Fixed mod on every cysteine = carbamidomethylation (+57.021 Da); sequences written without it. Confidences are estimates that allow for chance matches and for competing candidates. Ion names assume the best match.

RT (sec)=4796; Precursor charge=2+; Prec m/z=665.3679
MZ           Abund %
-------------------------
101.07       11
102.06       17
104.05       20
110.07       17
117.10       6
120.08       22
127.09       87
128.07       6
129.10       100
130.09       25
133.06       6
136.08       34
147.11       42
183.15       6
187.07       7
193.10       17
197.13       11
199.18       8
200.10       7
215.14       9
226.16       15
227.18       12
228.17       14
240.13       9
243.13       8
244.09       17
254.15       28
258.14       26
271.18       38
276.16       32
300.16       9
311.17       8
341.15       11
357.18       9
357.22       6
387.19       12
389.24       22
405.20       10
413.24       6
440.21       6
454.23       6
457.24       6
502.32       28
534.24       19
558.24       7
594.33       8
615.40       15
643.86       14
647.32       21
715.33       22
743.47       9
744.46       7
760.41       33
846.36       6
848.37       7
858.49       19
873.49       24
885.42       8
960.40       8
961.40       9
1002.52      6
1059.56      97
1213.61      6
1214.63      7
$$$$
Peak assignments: {"y1": 147.11, "y2": 276.16, "y3": 405.20, "y4": 534.24, "y5": 647.32, "y6": 760.41, "y7": 873.49, "y9": 1059.56, "y10^2": 594.33, "b2": 271.18, "b4": 457.24, "y1-H2O": 129.10, "y1-NH3": 130.09, "y2-H2O": 258.14, "y3-H2O": 387.19, "b2-NH3": 254.15, "b3-NH3": 311.17, "b4-NH3": 440.21, "GEI internal": 300.16, "GEIL internal": 413.24, "imm E": 102.06}
Shortlist:
1. (+43.01)-VKGEILLEEEK | 99%
Molecular formula: C58H100N14O21
Calculated mass: 1328.7187 Da
Bonds covered: 9 of 10
From protein: Telomere-associated protein RIF1 (RIF1, Q5UIP0)
Neutral mass: 1328.721 Da

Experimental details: The sample derives from Homo sapiens. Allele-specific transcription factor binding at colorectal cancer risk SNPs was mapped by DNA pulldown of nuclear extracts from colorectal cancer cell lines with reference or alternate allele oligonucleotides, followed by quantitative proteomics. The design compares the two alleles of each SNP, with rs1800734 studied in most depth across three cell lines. Protease used: trypsin. Which fragmentation method? HCD.